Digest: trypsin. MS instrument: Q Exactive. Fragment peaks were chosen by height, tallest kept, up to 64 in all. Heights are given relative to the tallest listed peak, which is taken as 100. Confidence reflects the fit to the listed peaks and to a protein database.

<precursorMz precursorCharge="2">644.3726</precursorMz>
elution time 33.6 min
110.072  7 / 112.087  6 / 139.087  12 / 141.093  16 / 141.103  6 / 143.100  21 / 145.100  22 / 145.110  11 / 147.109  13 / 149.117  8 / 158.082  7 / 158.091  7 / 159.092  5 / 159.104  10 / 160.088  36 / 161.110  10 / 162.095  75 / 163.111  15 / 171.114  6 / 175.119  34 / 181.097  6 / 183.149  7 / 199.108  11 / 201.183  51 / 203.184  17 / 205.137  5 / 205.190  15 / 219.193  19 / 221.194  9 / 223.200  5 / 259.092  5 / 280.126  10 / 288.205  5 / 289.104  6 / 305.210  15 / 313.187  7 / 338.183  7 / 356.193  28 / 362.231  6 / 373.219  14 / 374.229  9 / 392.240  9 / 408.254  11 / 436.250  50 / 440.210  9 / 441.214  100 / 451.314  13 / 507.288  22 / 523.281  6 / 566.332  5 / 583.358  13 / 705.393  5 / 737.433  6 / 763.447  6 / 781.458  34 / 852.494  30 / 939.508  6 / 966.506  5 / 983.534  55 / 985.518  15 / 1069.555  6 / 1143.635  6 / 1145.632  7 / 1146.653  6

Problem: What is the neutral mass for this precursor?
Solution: 1286.731 Da, which is the difference m/z − 1.00728 multiplied by 2.

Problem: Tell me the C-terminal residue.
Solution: Arginine, R.

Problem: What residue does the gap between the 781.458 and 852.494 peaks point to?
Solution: With a residue mass of 71.037, alanine (A) matches the gap of 71.036.

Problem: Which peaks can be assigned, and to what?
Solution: y1 = 175.119, y3 = 373.219, y5 = 583.358, y7 = 781.458, y8 = 852.494, b1 = 436.250, b2 = 507.288, b4 = 705.393, y1-17 = 158.091, y3-17 = 356.193, y5-17 = 566.332, y7-18 = 763.447, a1 = 408.254, R-17 immonium = 112.087, whole tag = 305.210

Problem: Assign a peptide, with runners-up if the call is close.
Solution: (itraq8)-MAPTPIPTR
Confidence in the match: 99%
Competing matches: none

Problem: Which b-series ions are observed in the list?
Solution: b1, b2 and b4.

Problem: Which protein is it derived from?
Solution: Drebrin (DBN1, Q16643), residues 328 to 336.

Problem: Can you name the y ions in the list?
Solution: y1, y3, y5, y7 and y8.